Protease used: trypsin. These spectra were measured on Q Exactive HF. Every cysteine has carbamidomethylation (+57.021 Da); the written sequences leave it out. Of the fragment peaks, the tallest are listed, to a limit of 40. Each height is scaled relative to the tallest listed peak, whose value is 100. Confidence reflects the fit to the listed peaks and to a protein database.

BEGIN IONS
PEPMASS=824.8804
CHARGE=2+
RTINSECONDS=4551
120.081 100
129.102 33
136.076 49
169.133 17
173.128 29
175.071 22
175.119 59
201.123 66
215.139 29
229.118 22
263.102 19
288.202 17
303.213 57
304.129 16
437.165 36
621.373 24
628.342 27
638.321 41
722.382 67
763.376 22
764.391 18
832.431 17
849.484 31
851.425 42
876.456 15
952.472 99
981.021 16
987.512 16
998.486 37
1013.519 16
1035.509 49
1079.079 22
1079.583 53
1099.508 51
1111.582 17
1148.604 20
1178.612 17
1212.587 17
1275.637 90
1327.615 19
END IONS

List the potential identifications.
SSFDLM[+15.9949]TEGTEFLR - high

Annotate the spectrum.
120.081 Imm-F; 175.071 b2; 175.119 y1; 288.202 y2; 304.129 b3-18; 437.165 b4; 722.382 y6; 851.425 y7; 952.472 y8; 1035.509 y9-64; 1099.508 y9; 1212.587 y10; 1327.615 y11

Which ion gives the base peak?
m/z 120.081 is identified as Imm-F, representing the immonium ion of phenylalanine.